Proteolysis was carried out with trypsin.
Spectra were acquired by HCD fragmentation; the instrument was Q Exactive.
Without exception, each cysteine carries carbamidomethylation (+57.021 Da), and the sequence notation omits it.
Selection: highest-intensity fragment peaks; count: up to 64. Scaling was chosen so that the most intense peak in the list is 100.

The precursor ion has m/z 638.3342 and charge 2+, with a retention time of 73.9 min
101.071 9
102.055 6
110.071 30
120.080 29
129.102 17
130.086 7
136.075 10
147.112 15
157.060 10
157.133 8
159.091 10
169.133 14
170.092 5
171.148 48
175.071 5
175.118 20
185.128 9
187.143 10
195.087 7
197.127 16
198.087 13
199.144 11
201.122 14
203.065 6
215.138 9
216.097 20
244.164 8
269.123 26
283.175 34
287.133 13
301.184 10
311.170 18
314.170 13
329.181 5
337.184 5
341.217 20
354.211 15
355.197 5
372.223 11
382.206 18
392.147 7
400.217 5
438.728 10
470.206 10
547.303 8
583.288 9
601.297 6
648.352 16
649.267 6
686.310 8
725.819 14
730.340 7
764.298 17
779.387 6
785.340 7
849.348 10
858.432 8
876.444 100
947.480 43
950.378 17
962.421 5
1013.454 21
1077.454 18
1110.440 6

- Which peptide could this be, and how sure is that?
  1. GGTIAPMTGTIEK (0.99)

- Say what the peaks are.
  - 147.112: y1
- 547.303: y5
- 648.352: y6
- 779.387: y7
- 876.444: y8
- 438.728: y8^2
- 947.480: y9
- 216.097: b3
- 329.181: b4
- 400.217: b5
- 129.102: y1-H2O
- 130.086: y1-NH3
- 858.432: y8-H2O
- 198.087: b3-H2O
- 311.170: b4-H2O
- 382.206: b5-H2O
- 301.184: a4
- 372.223: a5
- 601.297: internal-PMTGTI
- 102.055: imm E

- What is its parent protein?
  Methylcrotonoyl-CoA carboxylase subunit alpha, mitochondrial (Mccc1, Q99MR8), residues 643 to 655.

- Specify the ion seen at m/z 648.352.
  m/z 648.352 is labelled y6, which refers to the last 6 residues (TGTIEK), charge 1+.